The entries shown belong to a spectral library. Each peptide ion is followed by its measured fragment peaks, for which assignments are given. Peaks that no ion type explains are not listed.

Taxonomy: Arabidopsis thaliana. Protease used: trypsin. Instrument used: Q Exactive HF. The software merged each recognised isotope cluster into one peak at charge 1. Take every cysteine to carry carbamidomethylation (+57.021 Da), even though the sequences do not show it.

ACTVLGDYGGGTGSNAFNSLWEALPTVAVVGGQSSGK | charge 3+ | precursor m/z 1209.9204
280.1656/0.016 "internal PTV-18"
291.1661/0.013 "y3"
298.1756/0.014 "internal PTV"
315.1129/0.022 "b3-18"
316.1294/0.048 "internal WE"
333.1219/0.027 "b3"
369.2123/0.037 "internal PTVA"
378.1982/0.025 "y4"
387.1646/0.068 "internal WEA"
414.1802/0.051 "b4-18"
432.1908/0.042 "b4"
468.2826/0.030 "internal PTVAV"
500.2505/0.025 "internal LWEA"
517.2816/0.015 "a5"
527.2659/0.028 "b5-18"
545.2764/0.043 "b5"
563.2784/0.043 "y6"
567.3508/0.019 "internal PTVAVV"
620.2996/0.158 "y7"
699.3113/0.013 "b7-18"
717.3227/0.032 "b7"
719.3687/0.123 "y8"
818.4397/0.071 "y9"
862.3707/0.030 "b8-18"
880.3835/0.041 "b8"
889.4746/0.136 "y10"
988.5470/0.038 "y11"
994.4294/0.017 "b10"
1089.5984/0.028 "y12"
1134.4897/0.017 "b12-18"
1152.4965/0.028 "b12"
1168.6298/0.046 "y13-18"
1186.6421/1.000 "y13"
1296.5602/0.014 "b14"
1299.7281/0.118 "y14"
1370.7660/0.086 "y15"
1410.5994/0.014 "b15"
1481.6270/0.058 "b16"
1499.8044/0.070 "y16"
1610.6930/0.025 "b17-18"
1628.7043/0.029 "b17"
1685.8862/0.061 "y17"
1742.7499/0.018 "b18"
1811.7653/0.067 "b19-18"
1829.7740/0.065 "b19"
1924.8566/0.038 "b20-18"
1942.8706/0.025 "b20"
2128.9304/0.026 "b21"
2239.9646/0.014 "b22-18"
2257.9890/0.019 "b22"
2311.0037/0.019 "b23-18"
2329.0200/0.017 "b23"
ID confidence: 99%

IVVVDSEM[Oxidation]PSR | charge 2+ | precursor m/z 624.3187
171.1491/0.265 "internal VV-28"
175.1190/0.043 "y1"
185.1647/0.842 "a2"
199.1440/0.150 "internal VV"
213.1596/1.000 "b2"
312.2277/0.335 "b3"
314.1697/0.043 "internal VVD"
359.2035/0.131 "y3"
383.3010/0.027 "a4"
411.2973/0.017 "b4"
442.2404/0.027 "y4-64"
468.7072/0.029 "y8(2+)"
489.2120/0.018 "y4-17"
506.2382/0.078 "y4"
518.2377/0.022 "y9(2+)"
571.2803/0.012 "y5-64"
635.2798/0.044 "y5"
658.3130/0.083 "y6-64"
722.3129/0.207 "y6"
773.3419/0.206 "y7-64"
819.3352/0.018 "y7-18"
837.3397/0.567 "y7"
872.4100/0.260 "y8-64"
918.3970/0.011 "y8-18"
936.4084/0.516 "y8"
971.4786/0.366 "y9-64"
1035.4764/0.620 "y9"
1134.5355/0.054 "y10"
ID confidence: 99%